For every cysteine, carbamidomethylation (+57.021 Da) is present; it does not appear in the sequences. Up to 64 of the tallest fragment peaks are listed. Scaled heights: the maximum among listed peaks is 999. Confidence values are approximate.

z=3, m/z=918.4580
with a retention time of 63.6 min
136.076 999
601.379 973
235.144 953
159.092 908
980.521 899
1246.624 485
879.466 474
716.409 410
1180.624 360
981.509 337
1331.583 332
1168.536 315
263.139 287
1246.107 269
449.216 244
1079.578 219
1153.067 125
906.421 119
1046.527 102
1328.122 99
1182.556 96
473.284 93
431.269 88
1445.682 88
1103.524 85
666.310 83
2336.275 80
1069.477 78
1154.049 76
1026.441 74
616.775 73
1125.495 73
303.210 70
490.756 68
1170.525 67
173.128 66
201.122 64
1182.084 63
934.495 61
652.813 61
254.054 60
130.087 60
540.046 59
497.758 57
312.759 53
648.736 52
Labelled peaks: 303.21 -> y2; 431.27 -> y3; 601.38 -> y5; 716.41 -> y6; 879.47 -> y7; 980.52 -> y8; 490.76 -> y8^2; 1079.58 -> y9; 1180.62 -> y10; 1103.52 -> y18^2; 1153.07 -> y19^2; 1246.11 -> y20^2; 263.14 -> b2; 449.22 -> b3; 1168.54 -> b9; 1331.58 -> b10; 666.31 -> b10^2; 130.09 -> y1-NH3; 235.14 -> a2; 173.13 -> int TV-CO; 201.12 -> int TV; 136.08 -> imm Y; 159.09 -> imm W
Candidate sequences: {"VYWVDSRFDYIETVTYDGIQRK": 0.99}
Modified residues: none
Formula: C127H185N31O38
Calculated monoisotopic mass: 2752.3497 Da
Mass error: +0.9 ppm
Backbone bonds with an ion: 13 of 21
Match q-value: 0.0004
Source protein: Low-density lipoprotein receptor-related protein 2 (LRP2, P98164)
Protein positions: 571-592
Organism: Homo sapiens
Order not fixed by the main ion series: V1-Y2, D5-D9, I11-E12, G18-I19, R21-K22

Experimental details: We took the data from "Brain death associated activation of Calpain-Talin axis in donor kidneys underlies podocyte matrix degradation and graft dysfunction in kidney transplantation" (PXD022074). Sample: Homo sapiens. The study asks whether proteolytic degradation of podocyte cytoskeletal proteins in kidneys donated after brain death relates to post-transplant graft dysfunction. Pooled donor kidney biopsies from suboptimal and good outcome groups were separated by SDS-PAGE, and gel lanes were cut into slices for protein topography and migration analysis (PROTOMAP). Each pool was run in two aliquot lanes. Recorded for this sample: run type: fraction series; material: kidney cortex biopsy, pooled; fraction: gel slice 01. For digestion, trypsin was used. The mass spectrometer was Q Exactive HF.